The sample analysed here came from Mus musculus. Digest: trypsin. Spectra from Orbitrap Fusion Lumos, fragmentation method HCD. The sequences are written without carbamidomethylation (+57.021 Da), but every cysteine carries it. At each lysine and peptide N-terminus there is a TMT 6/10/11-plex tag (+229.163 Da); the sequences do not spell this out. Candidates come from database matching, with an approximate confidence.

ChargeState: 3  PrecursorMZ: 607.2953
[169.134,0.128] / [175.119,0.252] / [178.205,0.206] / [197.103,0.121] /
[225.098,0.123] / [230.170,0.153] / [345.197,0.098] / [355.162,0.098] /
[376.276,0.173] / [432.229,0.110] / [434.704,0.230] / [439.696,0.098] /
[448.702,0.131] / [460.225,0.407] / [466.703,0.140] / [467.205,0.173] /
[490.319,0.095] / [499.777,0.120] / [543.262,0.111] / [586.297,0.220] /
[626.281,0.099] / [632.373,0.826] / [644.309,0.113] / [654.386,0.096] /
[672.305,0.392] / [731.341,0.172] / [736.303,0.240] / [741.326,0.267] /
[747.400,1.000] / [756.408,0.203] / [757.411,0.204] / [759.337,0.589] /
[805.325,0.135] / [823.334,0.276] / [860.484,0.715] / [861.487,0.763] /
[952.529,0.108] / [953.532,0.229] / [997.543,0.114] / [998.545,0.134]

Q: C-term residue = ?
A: Arginine, written R.

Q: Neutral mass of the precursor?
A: Computed: 1818.864 Da. Method: (m/z − 1.00728) × 3.

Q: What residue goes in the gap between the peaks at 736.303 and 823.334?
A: Observed 87.031, residue mass 87.032, matched to serine (S).

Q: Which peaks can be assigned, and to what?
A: y1 (175.119) | y6 (632.373) | y7 (747.400) | y8 (860.484) | y9 (997.543) | b1 (345.197) | b2 (460.225) | b4 (736.303) | b5 (823.334) | b3-CH4SO (543.262) | b4-CH4SO (672.305) | b5-CH4SO (759.337) | b5-H2O (805.325) | a2 (432.229) | int SH-CO (197.103) | int SH (225.098) | whole tag (230.170) | y8 isotope (861.487) | y9 isotope (998.545)

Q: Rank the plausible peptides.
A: DDM(+15.99)ESHLDGSLISR
Confidence: very strong

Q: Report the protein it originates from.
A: Isoform Alpha of Nectin-2 (Nectin2, P32507-2), residues 449 to 462; it is shared, with other genes numbering 3.

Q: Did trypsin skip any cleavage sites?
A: None present.

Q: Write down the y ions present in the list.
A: y1, y6, y7, y8 and y9.

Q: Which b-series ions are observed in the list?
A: b1, b2, b4 and b5.